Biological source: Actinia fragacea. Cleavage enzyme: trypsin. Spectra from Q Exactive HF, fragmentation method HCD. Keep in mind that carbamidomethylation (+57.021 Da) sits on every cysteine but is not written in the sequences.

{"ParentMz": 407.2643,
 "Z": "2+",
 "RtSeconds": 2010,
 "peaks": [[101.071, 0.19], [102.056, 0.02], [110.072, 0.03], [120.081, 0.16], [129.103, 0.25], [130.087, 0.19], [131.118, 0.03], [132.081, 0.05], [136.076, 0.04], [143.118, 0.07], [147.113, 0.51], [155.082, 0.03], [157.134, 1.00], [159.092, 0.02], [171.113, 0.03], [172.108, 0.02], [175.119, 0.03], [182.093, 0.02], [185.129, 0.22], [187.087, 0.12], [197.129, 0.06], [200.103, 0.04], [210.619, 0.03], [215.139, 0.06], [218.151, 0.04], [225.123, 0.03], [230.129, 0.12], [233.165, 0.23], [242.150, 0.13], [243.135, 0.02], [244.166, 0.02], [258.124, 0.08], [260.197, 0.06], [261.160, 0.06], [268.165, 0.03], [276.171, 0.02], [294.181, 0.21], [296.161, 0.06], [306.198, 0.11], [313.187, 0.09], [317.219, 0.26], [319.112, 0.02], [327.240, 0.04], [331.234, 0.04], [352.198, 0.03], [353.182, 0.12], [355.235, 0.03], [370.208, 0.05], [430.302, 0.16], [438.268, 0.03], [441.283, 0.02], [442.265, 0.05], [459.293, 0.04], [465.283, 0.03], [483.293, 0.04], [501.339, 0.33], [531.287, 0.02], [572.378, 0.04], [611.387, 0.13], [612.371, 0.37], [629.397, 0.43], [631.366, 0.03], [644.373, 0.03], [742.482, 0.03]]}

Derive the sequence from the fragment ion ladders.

The precursor at m/z 407.2643 with charge 2+ has a neutral mass of 812.514 Da.

y series | from C-terminus | start H2O + H+ (19.018):
y1 147.113: +128.095 = K
y2 260.197: +113.084 = L/I
y3 317.219: +57.022 = G
y4 430.302: +113.083 = L/I
y5 501.339: +71.037 = A
y6 629.397: +128.058 = Q
y7 742.482: +113.085 = L/I
Gap from the last y ion to MH+: 71.04 = A

b-ion series, N-terminus onward, starting at 1.007 (a proton):
b2 185.129: +184.122 = a gap (could be A + L/I, in either order)
b3 313.187: +128.058 = Q

Peptide matched to the spectrum: ALQALGLK, computed mass 812.512 Da. The steps do not tell L from I, so the letters chosen there are not shown by the ladders.

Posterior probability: 99%
Peak identities: imm(Q) 101.071; y1-H2O 129.103; y1-NH3 130.087; internal-LG-CO 143.118; y1 147.113; a2 157.134; internal-LG 171.113; internal-QA-CO 172.108; b2 185.129; internal-QA 200.103; internal-LQ 242.150; y2 260.197; b3-NH3 296.161; b3 313.187; y3 317.219; internal-ALGL 355.235; internal-QALG 370.208; y4 430.302; y5 501.339; y6-NH3 612.371; y6 629.397; y7 742.482